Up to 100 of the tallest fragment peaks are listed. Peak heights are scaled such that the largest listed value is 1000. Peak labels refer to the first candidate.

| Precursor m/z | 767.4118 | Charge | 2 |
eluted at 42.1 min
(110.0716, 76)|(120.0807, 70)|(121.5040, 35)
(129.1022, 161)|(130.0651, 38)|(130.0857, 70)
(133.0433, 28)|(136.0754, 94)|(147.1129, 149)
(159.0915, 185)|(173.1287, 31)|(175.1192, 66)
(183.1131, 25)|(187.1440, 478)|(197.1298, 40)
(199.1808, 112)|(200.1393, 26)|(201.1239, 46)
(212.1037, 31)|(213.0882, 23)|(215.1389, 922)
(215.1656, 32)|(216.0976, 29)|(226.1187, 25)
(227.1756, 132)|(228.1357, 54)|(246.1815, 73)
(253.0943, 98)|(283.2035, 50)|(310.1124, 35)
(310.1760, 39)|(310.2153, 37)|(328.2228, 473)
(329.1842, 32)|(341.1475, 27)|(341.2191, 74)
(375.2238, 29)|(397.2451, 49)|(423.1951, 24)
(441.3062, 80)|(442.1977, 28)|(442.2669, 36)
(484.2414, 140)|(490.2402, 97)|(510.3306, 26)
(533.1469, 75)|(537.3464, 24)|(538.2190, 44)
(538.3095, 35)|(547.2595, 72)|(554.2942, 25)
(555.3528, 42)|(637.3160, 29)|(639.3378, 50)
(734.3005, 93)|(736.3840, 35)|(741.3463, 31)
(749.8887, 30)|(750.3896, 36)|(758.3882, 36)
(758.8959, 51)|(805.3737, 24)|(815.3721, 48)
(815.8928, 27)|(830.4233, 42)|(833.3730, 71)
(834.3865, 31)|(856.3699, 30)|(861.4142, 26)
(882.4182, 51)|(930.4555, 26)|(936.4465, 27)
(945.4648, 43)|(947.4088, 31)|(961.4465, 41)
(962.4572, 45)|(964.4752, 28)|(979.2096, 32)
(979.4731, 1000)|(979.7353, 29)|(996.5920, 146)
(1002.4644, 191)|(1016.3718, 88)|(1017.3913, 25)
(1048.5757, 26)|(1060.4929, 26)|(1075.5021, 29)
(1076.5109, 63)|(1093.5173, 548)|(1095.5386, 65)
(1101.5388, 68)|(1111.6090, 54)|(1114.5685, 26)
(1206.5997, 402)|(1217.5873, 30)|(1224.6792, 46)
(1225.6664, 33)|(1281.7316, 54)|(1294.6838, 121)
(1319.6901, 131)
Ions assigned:
- 979.4731: y8
- 215.1389: b2
- 1093.5173: y9
- 187.1440: a2
- 328.2228: b3
- 1206.5997: y10
- 129.1022: y1-H2O
- 147.1129: y1
- 227.1756: int(LI)
- 1319.6901: y11
- 199.1808: int(LI-CO)
- 490.2402: y8^2
- 136.0754: imm Y
- 734.3005: int(PDQTYE)
- 441.3062: b4
- 341.2191: int(ILN)
- 246.1815: y2
- 547.2595: y9^2
- 130.0857: y1-NH3
- 228.1357: int(LN)
- 758.8959: precursor-NH3^2
- 882.4182: y7
- 639.3378: y5
- 555.3528: b5
- 197.1298: b2-H2O
- 310.2153: b3-H2O
- 212.1037: int(NP)
- 1075.5021: y9-H2O
- 375.2238: y3
- 341.1475: int(PDQ)
- 200.1393: int(LN-CO)
- 213.0882: int(PD)
Interpretation: TLILNPDQTYEVK, confident
Modified residues: none; Formula: C69H112N16O23; Calculated monoisotopic mass: 1532.8086 Da; Matched intensity: 63%; Specificity: one end was not made by the enzyme; Order taken from the database: T1-L2, D7-Q8, T9-Y10

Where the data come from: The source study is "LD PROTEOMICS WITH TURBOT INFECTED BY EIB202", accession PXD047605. Biological source: Scophthalmus maximus. The protease here was trypsin. The fragmentation method was HCD, and the measurements were made on Q Exactive HF.